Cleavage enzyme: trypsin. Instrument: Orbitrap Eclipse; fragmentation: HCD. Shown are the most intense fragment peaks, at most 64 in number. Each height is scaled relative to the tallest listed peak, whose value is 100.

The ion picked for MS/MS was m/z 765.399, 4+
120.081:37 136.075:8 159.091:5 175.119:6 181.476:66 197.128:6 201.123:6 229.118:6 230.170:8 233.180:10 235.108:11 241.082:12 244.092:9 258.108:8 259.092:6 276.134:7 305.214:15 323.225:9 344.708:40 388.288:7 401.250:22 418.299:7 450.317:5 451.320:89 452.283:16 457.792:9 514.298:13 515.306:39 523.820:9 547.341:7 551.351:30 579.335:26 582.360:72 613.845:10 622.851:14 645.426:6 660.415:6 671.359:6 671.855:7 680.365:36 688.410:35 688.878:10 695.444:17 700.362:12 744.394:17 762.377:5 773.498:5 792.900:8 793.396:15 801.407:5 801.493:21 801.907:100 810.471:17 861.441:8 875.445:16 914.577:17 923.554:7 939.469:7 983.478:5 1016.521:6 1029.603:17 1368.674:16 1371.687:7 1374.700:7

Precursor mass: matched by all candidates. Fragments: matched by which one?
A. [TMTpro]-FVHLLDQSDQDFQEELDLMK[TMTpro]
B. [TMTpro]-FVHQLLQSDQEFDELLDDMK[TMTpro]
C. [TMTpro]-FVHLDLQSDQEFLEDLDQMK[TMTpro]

The answer is [TMTpro]-FVHLLDQSDQDFQEELDLMK[TMTpro], option A. Ion types: b and y; matched: 22 for A, 6 for B and 14 for C.

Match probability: 0.99
Fragment matches:
120.081,imm F
201.123,int LD-CO
229.118,int LD
241.082,int EE-H2O
244.092,int DQ
258.108,int QE
259.092,int EE
276.134,int FQ
305.214,cleaved tag
344.708,b3²⁺
401.250,b4²⁺
451.320,y1
452.283,b1
457.792,b5²⁺
515.306,b6²⁺
551.351,b2
579.335,b7²⁺
582.360,y2
613.845,b8-H2O²⁺
622.851,b8²⁺
660.415,a3
671.359,b9-H2O²⁺
671.855,b9-NH3²⁺
680.365,b9²⁺
688.410,b3
695.444,y3
744.394,b10²⁺
773.498,a4
792.900,b11-H2O²⁺
793.396,b11-NH3²⁺
801.493,b4
801.907,b11²⁺
810.471,y4
875.445,b12²⁺
914.577,b5
923.554,y5
939.469,b13²⁺
1029.603,b6